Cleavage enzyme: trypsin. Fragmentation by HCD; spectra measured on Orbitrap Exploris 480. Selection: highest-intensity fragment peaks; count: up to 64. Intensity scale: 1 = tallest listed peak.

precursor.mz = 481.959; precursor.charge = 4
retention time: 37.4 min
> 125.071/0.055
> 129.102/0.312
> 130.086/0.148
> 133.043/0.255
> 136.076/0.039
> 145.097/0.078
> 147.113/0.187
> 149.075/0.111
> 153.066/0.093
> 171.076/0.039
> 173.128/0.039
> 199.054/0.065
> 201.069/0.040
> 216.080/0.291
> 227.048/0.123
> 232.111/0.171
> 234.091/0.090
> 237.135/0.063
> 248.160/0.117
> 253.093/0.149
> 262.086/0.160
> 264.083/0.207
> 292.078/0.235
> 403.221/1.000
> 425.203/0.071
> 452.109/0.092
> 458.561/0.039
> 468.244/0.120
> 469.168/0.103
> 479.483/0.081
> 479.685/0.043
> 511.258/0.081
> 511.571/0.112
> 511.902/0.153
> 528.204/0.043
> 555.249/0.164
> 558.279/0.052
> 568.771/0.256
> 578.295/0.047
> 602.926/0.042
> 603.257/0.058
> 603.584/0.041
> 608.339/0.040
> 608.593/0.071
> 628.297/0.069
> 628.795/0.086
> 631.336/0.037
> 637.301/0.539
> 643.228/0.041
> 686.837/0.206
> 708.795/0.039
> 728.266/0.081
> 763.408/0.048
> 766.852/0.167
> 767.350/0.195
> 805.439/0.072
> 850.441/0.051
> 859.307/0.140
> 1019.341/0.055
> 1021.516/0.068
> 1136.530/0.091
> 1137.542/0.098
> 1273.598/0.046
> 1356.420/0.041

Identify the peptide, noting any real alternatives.
TC(+57.02)MC(+57.02)VHDTDARGLC(+57.02)TK - confident, 99%

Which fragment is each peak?
y1 (147.11), y2 (248.16), y5 (578.30), y7 (805.44), y7^2+ (403.22), y9 (1021.52), y9^2+ (511.26), y10 (1136.53), y10^2+ (568.77), y11 (1273.60), y11^2+ (637.30), y11^3+ (425.20), y12^2+ (686.84), y13^2+ (766.85), y13^3+ (511.57), y14^3+ (555.25), y15^3+ (608.59), b2 (262.09), y1-18 (129.10), y1-17 (130.09), y11-18^2+ (628.30), y11-17^2+ (628.80), a2 (234.09), internal VH (237.14), internal HD (253.09), internal C(+57.02)M-28 (264.08), internal C(+57.02)M (292.08), internal C(+57.02)MC(+57.02) (452.11), internal HDTD (469.17), internal MC(+57.02)VH (528.20), imm(C(cam)) (133.04), y13^3+ 13C (511.90), y13^2+ 13C (767.35), y10 13C (1137.54)

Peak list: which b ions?
b2.

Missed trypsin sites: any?
1, C-terminal to R11.